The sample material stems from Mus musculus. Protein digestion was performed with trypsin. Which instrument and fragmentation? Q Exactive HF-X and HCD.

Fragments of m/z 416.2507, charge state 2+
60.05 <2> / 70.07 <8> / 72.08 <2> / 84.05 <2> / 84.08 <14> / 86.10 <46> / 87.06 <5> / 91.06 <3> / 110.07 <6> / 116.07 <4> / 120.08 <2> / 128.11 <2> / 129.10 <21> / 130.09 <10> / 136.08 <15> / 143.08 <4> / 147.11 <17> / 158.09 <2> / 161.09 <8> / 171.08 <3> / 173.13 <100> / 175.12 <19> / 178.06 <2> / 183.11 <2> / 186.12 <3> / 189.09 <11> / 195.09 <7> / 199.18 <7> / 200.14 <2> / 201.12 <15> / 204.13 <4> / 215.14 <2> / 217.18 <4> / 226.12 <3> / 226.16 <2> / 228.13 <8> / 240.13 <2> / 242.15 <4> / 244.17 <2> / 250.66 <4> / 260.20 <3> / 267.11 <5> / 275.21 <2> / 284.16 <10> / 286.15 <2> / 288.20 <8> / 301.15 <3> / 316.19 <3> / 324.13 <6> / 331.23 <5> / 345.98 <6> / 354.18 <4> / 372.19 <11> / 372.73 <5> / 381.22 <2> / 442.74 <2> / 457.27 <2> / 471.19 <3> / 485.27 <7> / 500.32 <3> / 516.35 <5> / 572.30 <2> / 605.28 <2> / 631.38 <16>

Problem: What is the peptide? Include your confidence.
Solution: SLDGKAIK (very high)

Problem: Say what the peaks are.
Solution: 173.13 a2, 86.10 immonium L/I, 129.10 y1-18, 147.11 y1, 631.38 y6, 201.12 b2, 84.08 immonium K-17, 372.19 int(DGKA), 130.09 y1-17, 516.35 y5, 331.23 y3, 372.73 y7^2, 316.19 y6^2, 301.15 int(DGK), 260.20 y2, 186.12 int(GK), 60.05 immonium S, 200.14 int(KA), 183.11 b2-18, 572.30 b6

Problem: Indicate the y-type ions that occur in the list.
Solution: y1, y2, y3, y5, y6 and y7.

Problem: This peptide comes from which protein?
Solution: RNA-binding motif protein, X chromosome (Rbmx, Q9WV02), residues 73 to 80 (not unique: other genes encoding it, 2).